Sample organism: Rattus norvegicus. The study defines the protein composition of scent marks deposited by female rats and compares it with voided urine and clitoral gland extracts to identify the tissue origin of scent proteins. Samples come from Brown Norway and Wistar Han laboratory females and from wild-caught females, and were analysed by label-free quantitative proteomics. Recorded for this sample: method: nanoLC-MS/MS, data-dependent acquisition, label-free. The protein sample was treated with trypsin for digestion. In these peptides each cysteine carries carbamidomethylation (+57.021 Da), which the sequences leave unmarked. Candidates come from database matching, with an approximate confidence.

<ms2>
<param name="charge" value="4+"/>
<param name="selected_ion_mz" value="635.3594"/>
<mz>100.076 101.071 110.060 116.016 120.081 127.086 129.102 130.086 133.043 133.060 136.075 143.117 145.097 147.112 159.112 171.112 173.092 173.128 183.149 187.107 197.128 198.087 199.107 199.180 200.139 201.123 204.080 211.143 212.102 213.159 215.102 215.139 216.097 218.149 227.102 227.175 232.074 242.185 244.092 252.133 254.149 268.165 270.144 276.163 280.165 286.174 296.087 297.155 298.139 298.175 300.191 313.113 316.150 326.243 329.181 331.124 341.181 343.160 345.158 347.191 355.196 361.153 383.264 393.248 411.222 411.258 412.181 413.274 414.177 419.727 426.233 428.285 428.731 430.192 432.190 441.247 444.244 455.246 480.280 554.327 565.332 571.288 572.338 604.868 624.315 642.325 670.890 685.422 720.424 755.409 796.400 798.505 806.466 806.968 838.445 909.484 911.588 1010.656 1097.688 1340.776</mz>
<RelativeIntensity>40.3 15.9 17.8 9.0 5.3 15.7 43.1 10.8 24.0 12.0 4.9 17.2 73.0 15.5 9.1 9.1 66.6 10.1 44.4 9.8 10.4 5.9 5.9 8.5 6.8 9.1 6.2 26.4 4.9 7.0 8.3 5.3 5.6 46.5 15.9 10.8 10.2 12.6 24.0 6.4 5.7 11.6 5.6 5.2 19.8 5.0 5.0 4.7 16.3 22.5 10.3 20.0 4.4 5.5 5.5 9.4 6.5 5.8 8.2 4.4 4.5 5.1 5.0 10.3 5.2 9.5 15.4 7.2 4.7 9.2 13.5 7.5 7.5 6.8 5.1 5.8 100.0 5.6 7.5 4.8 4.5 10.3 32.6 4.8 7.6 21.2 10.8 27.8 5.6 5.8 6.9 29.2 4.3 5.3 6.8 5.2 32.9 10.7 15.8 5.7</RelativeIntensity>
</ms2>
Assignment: ATPLSLCALTAVDQSVLLLKPEAK (prob. 0.99)
Molecular formula: C113H196N28O35S | Precursor mass error: -2.1 ppm | Bond coverage: 15 of 23 | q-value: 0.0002 | Neutral mass: 2537.408 Da | Stretches of unproven order: A1-T2, L4-L9, T10-A11, D13-Q14
Annotation:
- immonium Q, 101.07
- y1-H2O+, 129.10
- y1-NH3+, 130.09
- immonium C(cam), 133.04
- AV-CO internal, 143.12
- a2+, 145.10
- y1+, 147.11
- SV-CO internal, 159.11
- AV internal, 171.11
- b2+, 173.09
- PL-CO internal, 183.15
- SV internal, 187.11
- LT-H2O internal, 197.13
- QS-H2O internal, 198.09
- TP internal, 199.11
- LL-CO internal, 199.18
- y2-H2O+, 200.14
- y2-NH3+, 201.12
- CA-CO internal, 204.08
- PL internal, 211.14
- VL internal, 213.16
- VD internal, 215.10
- LT internal, 215.14
- QS internal, 216.10
- y2+, 218.15
- PE internal, 227.10
- LL internal, 227.18
- CA internal, 232.07
- LK internal, 242.19
- DQ internal, 244.09
- b3-H2O+, 252.13
- ALT-H2O internal, 268.17
- b3+, 270.14
- PLS-H2O internal, 280.17
- ALT internal, 286.17
- PEA internal, 298.14
- PLS internal, 298.18
- SVL internal, 300.19
- DQS-H2O internal, 313.11
- VLL internal, 326.24
- y3-H2O+, 329.18
- DQS internal, 331.12
- VDQ internal, 343.16
- LCA internal, 345.16
- y3+, 347.19
- KPE internal, 355.20
- SLC internal, 361.15
- PLSL internal, 411.26
- SVLL internal, 413.27
- y4-H2O+, 426.23
- VDQS internal, 430.19
- SLCA internal, 432.19
- y4+, 444.24
- y5-H2O+, 554.33
- b6-H2O+, 565.33
- PLSLC internal, 571.29
- y5+, 572.34
- y11-NH3++, 604.87
- PLSLCA internal, 642.33
- y12++, 670.89
- y6+, 685.42
- y13++, 720.42
- b8-H2O+, 796.40
- y7+, 798.51
- y15++, 806.47
- y15++ isotope, 806.97
- b9-H2O+, 909.48
- y8+, 911.59
- y9+, 1010.66
- y10+, 1097.69
- y12+, 1340.78